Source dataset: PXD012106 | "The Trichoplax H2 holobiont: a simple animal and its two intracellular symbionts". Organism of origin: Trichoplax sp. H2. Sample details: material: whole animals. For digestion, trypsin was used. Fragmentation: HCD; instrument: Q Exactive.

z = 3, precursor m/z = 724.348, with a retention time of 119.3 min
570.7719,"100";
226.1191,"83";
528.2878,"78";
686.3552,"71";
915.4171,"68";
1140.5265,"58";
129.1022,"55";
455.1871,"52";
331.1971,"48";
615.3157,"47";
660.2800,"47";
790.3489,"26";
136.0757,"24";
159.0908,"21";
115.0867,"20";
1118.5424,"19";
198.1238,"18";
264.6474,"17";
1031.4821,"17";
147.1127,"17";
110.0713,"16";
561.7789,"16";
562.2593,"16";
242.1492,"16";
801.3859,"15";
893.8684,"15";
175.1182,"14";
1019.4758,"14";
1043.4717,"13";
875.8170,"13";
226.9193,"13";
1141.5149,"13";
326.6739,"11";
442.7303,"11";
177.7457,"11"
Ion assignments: 175.1182 = y(1)+ +R, 528.2878 = y(4)+ +PQQ, 264.6474 = y(4)++, 615.3157 = y(5)+ +S, 686.3552 = y(6)+ +A, 801.3859 = y(7)+ +D, 915.4171 = y(8)+ +N, 1043.4717 = y(9)+ +Q, 1140.5265 = y(10)+ +P, 570.7719 = y(10)++, 242.1492 = b(2)+ +IQ, 1031.4821 = b(8)+, 562.2593 = y(10)-NH3++, 198.1238 = int(PQ-CO), 226.1191 = int(PQ), 455.1871 = int(PQND), 159.0908 = imm. W
Plausible peptides:
- IQKWDC(+57.02)SLPQNDASPQQR (very high, 99%)
PTMs: carbamidomethylation on C6; Elemental formula: C91H143N29O31S